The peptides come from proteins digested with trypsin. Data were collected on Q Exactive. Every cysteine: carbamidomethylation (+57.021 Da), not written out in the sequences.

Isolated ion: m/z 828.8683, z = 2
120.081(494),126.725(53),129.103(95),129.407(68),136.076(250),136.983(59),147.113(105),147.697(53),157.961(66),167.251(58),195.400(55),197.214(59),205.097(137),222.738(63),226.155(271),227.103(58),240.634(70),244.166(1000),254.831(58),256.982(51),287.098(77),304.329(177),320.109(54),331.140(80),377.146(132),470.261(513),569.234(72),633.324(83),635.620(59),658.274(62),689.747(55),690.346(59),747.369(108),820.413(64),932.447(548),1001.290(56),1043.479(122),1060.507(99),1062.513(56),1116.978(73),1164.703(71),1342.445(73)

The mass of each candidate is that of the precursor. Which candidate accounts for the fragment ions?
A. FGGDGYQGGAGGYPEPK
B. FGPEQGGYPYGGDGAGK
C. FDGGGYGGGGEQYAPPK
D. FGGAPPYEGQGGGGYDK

A: FGGDGYQGGAGGYPEPK. Matched b and y ion counts: 10 for A, 2 for B, 4 for C and 2 for D.

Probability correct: 99%
Assignments: {"120.081": "immonium F", "129.103": "y1-H2O", "136.076": "immonium Y", "147.113": "y1", "205.097": "b2", "226.155": "y2-H2O", "227.103": "internal PE", "244.166": "y2", "287.098": "internal GGDG", "377.146": "b4", "470.261": "y4", "633.324": "y5", "690.346": "y6", "747.369": "y7", "932.447": "y10", "1043.479": "y11-NH3", "1060.507": "y11"}